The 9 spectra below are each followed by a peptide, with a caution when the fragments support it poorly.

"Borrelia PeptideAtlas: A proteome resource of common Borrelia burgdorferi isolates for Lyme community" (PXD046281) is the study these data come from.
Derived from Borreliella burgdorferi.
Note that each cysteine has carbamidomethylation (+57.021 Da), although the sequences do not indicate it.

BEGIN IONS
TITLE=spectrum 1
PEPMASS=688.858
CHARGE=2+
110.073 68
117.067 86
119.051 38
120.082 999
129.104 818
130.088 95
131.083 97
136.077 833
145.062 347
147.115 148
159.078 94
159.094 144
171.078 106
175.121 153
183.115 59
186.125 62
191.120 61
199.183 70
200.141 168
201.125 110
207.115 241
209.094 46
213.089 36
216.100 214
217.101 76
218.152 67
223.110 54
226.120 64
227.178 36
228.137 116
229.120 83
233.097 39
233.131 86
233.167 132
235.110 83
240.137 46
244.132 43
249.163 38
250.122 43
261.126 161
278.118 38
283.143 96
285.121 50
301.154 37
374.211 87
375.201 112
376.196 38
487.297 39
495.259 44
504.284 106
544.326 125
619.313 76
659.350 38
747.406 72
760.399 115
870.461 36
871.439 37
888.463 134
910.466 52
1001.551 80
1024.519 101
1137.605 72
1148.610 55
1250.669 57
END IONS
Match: N(deam)LFIQTDAAINR
Confidence: 70%
Not ruled out: NLFIQTDAAINR picked at isotope +1 - 30%
The extra dalton could be deamidation or an isotope peak.
Measured neutral mass: 1375.701 Da
What each peak is, taking the likeliest candidate:
ion	m/z
immonium F	120.08
y1	175.12
y8	888.46
y5	544.33
y7	760.40
a2	201.13
b2	229.12
y9	1001.55
y10	1148.61
b3	376.20
y6	659.35
y8-NH3	871.44
y8-H2O	870.46

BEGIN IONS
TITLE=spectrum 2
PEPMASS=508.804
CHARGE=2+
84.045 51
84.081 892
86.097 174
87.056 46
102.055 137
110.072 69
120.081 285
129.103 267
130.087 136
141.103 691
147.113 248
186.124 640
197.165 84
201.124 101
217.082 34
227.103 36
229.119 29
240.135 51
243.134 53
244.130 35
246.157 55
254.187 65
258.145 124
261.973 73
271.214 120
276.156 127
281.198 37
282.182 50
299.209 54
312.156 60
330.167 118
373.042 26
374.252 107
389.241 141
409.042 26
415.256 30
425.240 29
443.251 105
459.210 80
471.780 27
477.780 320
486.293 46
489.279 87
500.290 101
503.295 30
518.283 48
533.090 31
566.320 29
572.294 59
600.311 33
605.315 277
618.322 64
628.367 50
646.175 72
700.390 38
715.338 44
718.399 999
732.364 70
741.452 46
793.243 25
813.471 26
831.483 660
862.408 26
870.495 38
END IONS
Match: (ac)-KKIESIEK
Confidence: 98%
Modifications: acetylation on the N-terminus | Backbone bonds with an ion: 5 of 7 | Measured neutral mass: 1015.593 Da
What each peak is:
ion	m/z
y6	718.40
immonium K-NH3	84.08
y5	605.32
y1-H2O	129.10
y1	147.11
immonium L/I	86.10
y3	389.24
immonium E	102.06
y1-NH3	130.09
y2	276.16
y2-H2O	258.15
a2	271.21
int(IES)	330.17
int(IESI)	443.25
precursor-NH3^2	500.29
int(ESIE)	459.21
int(IES-H2O)	312.16
b2	299.21
immonium E-H2O	84.05
b2-NH3	282.18
b5	628.37
b6	741.45
y6-H2O	700.39
b7	870.50
b2-H2O	281.20

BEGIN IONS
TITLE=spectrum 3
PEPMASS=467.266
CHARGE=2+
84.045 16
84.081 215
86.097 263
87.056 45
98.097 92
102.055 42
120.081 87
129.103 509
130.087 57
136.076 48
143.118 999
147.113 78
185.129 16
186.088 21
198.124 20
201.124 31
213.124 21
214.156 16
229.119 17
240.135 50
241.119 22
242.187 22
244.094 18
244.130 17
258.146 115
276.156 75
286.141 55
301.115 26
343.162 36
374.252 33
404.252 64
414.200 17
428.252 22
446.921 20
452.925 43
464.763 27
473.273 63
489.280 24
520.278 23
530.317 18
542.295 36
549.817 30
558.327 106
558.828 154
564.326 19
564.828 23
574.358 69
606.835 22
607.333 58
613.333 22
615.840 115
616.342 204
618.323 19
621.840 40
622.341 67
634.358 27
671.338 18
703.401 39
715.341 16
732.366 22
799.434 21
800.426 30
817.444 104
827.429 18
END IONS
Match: none found
Measured neutral mass: 932.517 Da

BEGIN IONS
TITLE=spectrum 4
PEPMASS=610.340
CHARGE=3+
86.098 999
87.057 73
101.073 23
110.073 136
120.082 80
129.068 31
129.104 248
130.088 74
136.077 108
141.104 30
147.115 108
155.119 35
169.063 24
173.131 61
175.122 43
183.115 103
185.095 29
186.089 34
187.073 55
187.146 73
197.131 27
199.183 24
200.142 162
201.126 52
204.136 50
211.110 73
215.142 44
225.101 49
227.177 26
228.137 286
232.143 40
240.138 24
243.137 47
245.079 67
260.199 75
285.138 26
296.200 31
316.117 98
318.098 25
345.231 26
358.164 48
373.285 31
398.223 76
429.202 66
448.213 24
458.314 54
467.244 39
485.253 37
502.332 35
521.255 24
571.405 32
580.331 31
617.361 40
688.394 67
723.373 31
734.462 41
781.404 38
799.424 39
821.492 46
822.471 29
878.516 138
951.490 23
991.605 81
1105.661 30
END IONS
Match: not identified
Measured neutral mass: 1827.998 Da

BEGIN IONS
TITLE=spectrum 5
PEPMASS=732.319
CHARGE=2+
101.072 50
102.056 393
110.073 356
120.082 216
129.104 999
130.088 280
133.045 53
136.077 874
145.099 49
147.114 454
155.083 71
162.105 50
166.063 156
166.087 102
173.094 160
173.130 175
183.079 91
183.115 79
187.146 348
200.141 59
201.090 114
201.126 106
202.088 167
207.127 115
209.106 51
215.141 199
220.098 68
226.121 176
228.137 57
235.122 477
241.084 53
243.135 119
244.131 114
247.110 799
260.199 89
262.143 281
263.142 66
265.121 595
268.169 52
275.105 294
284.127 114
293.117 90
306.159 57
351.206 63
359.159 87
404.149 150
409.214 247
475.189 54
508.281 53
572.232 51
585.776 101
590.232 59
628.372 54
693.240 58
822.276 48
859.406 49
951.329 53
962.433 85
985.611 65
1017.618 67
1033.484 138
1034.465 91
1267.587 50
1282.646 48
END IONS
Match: unknown
Measured neutral mass: 1462.623 Da

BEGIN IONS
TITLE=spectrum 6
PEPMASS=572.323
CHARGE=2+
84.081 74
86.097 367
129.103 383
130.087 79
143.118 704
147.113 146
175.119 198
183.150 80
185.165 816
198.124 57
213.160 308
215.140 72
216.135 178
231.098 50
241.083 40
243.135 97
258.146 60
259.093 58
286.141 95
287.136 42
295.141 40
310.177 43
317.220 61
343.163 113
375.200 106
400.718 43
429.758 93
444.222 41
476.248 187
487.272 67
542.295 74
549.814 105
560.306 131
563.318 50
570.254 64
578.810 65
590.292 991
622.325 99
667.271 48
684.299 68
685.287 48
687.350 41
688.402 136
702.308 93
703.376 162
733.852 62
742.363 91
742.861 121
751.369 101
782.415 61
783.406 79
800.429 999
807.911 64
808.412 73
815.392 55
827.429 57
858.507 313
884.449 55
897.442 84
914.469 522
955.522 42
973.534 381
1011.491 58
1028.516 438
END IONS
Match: no confident match
Measured neutral mass: 1142.631 Da

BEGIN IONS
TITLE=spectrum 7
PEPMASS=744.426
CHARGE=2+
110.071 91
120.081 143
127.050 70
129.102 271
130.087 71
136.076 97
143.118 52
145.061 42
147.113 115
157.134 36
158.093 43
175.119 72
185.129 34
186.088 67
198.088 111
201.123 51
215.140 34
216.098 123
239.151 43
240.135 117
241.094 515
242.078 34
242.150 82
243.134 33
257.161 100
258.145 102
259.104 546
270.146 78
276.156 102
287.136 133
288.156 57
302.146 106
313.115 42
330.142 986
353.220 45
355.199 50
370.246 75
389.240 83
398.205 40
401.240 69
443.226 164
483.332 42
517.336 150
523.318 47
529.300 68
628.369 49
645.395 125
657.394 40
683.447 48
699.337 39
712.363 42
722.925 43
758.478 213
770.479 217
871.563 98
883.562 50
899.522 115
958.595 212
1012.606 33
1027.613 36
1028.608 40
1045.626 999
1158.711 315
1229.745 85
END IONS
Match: (ac)-TN(deam)AISSIIQKIEK
Confidence: 90%
Modifications: acetylation on the N-terminus and deamidation on N2 | Backbone bonds with an ion: 11 of 12 | Measured neutral mass: 1486.837 Da
What each peak is:
ion	m/z
y9	1045.63
y10	1158.71
y1-H2O	129.10
y6	758.48
y8	958.60
y4	517.34
y5	645.40
y1	147.11
y2-H2O	258.15
y2	276.16
int(QK)	257.16
y7	871.56
y11	1229.75
y3	389.24
int(IQ)	242.15
int(ISS-H2O)	270.15
int(IQK)	370.25
y1-NH3	130.09
int(ISSI)	401.24
int(ISS)	288.16
int(IS)	201.12
y5-NH3	628.37
y9^2	523.32
int(IIQK)	483.33
y9-NH3	1028.61
int(AI-CO)	157.13
y9-H2O	1027.61
int(AI)	185.13
int(IE-CO)	215.14
int(IE)	243.13

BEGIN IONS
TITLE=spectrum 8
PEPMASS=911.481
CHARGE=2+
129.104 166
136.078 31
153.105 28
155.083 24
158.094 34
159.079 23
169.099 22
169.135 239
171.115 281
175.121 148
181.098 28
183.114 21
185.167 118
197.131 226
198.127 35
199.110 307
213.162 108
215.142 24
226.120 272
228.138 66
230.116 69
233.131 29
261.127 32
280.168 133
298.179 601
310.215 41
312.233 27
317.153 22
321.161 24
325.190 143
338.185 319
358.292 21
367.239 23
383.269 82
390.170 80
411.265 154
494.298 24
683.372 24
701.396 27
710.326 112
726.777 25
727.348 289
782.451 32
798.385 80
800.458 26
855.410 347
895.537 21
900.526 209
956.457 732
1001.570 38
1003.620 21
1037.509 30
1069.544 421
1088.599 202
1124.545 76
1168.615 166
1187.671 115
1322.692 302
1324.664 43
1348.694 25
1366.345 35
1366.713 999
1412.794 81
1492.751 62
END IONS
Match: no confident match
Measured neutral mass: 1820.947 Da

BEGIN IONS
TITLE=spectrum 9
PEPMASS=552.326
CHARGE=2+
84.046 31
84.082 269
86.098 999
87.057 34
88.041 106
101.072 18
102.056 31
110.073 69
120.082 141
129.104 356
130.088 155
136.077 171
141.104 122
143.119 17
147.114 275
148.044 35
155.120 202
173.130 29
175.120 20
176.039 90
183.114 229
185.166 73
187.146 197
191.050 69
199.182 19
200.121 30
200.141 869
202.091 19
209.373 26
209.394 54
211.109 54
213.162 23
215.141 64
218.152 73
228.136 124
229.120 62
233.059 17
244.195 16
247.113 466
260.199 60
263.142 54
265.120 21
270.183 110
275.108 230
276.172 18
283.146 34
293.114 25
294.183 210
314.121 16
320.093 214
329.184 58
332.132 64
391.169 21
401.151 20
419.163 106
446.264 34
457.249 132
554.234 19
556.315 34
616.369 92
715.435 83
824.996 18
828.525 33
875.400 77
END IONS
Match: unassigned
Measured neutral mass: 1102.637 Da